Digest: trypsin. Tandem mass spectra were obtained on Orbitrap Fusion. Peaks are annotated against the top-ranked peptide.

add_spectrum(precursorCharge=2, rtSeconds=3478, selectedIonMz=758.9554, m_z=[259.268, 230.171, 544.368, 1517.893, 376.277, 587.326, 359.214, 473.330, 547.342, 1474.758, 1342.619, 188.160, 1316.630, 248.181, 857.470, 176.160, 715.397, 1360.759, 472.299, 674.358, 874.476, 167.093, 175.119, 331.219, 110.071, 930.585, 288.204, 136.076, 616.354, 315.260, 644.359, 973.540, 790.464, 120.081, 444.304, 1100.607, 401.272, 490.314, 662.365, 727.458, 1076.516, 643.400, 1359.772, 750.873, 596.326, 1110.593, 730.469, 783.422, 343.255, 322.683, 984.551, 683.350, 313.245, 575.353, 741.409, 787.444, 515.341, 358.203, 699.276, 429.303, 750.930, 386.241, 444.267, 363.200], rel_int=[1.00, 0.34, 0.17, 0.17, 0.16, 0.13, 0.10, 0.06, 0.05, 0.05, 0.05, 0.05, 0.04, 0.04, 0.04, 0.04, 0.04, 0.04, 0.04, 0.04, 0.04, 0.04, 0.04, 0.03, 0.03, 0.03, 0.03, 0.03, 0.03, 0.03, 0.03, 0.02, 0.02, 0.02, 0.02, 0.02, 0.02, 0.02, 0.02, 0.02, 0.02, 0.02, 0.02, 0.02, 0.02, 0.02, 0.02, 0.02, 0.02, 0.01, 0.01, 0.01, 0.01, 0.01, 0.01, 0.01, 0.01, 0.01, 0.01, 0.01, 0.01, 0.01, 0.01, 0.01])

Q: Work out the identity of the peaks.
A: 376.28: y1; 544.37: y3; 730.47: y5; 930.59: y7; 359.21: b1; 472.30: b2; 587.33: b3; 674.36: b4; 787.44: b5; 874.48: b6; 973.54: b7; 429.30: y2-H2O; 331.22: a1; 444.30: a2; 230.17: cleaved tag

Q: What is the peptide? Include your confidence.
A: {"[TMT6plex]-EIN[Deamidated]SISVPAK[TMT6plex]": "99%"}

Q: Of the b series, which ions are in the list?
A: b1, b2, b3, b4, b5, b6 and b7.